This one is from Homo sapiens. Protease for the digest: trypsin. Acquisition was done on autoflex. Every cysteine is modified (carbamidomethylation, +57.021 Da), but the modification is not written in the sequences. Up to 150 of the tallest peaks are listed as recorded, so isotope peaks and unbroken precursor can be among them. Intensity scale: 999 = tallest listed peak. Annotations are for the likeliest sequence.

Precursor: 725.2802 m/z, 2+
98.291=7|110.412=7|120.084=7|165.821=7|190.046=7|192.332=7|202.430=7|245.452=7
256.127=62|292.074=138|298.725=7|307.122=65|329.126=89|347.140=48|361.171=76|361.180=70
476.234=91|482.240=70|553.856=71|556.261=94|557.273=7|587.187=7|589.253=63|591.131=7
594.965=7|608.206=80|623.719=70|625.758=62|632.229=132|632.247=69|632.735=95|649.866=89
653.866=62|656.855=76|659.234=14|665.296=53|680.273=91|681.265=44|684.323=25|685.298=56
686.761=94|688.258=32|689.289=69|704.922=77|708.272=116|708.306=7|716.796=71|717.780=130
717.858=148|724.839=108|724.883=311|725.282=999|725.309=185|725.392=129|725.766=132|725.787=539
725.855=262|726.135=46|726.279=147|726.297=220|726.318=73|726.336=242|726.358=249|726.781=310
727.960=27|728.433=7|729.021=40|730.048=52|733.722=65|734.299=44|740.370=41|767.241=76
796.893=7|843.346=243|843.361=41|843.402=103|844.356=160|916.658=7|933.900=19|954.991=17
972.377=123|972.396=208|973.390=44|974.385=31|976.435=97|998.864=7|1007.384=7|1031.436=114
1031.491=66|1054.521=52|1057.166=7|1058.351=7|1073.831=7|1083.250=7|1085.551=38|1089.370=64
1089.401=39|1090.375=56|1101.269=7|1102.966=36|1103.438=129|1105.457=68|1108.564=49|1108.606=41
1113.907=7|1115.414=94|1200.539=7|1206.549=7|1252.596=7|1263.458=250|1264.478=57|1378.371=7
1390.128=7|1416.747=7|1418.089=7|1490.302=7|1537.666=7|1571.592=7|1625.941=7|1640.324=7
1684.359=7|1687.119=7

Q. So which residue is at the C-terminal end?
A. R (arginine).

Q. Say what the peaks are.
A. b3-18 = 329.13 | b3 = 347.14 | y3 = 361.18 | y10-17^2+ = 623.72 | y10^2+ = 632.23 | y10^2+ M+1 = 632.74 | y6-18 = 665.30 | precursor^2+ = 725.28 | b6 = 767.24 | y7 = 843.35 | y7 M+1 = 844.36 | y8 = 972.40 | b9 = 1089.40 | y9 = 1103.44 | y10 = 1263.46

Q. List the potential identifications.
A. SVCMECQGHGER, 98%

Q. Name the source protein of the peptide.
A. DnaJ homolog subfamily A member 1 (DNAJA1, P31689), residues 175 to 186.

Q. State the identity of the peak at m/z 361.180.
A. Peak at m/z 361.180, assigned y3: the last 3 residues (GER), charge 1+.

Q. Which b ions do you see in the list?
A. b3, b6 and b9.